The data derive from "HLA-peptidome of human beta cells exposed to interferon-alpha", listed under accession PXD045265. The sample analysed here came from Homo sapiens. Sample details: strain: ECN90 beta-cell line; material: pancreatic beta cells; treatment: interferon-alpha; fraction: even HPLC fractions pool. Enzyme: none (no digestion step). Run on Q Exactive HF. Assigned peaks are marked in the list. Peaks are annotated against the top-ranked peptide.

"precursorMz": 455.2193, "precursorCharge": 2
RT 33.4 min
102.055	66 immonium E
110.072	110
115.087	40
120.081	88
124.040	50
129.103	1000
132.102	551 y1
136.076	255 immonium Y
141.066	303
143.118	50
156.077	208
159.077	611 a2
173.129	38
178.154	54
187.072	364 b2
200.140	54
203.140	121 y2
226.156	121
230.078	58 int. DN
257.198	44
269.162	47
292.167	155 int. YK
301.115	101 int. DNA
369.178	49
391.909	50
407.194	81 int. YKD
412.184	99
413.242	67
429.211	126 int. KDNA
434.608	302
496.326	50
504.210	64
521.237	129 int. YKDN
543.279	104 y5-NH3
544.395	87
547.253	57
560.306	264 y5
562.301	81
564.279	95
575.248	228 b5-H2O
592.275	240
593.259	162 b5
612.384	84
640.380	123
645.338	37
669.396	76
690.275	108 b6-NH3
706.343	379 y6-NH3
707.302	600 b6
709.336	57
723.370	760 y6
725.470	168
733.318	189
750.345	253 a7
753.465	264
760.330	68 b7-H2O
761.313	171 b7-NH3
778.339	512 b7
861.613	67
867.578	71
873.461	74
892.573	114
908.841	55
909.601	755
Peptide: GEYKDNAL
Confidence: 99%
Chemical formula: C39H60N10O15; Calculated monoisotopic mass: 908.4240 Da; Cleavages seen: 5 of 7; Taxon: Homo sapiens; Measured neutral mass: 908.424 Da; Order not shown by the fragments: G1-E2, K4-D5